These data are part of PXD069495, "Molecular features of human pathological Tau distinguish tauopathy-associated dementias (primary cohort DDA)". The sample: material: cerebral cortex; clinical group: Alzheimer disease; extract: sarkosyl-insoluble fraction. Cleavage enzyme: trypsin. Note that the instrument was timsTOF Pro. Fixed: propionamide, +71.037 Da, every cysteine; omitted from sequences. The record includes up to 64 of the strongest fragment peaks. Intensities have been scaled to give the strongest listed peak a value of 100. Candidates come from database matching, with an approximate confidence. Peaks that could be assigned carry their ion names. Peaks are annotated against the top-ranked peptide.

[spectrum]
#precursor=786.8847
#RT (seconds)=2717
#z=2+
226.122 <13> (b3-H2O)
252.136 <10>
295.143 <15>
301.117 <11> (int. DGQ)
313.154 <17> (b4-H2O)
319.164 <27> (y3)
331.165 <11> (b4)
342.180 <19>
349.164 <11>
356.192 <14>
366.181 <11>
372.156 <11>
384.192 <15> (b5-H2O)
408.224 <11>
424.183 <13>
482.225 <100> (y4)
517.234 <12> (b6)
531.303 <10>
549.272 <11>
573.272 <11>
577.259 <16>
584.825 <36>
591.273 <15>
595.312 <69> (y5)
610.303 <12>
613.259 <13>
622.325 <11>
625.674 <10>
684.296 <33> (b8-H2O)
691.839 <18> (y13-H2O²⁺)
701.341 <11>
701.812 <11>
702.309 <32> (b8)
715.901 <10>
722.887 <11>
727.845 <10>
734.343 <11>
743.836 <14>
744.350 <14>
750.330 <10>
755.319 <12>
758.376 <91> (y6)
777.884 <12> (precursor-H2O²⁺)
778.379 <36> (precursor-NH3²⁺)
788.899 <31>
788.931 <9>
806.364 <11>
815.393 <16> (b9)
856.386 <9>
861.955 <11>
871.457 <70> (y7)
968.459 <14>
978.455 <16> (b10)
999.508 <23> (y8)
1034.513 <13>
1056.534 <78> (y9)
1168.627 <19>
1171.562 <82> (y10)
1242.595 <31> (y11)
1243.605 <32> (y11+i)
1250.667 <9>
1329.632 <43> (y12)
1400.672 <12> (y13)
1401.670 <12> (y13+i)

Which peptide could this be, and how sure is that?
1. ATASADGQIYIYDGK, secure

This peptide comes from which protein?
WD repeat-containing protein 1 (WDR1, O75083), residues 205 to 219.

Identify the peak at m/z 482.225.
The ion y4 gives the peak at m/z 482.225; it corresponds to the last 4 residues (YDGK), charge 1+.

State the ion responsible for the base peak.
Identity of m/z 482.225: y4 - the last 4 residues (YDGK), charge 1+.

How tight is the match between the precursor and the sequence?
Taking 786.8807 as the calculated m/z, the error equals +5.1 ppm.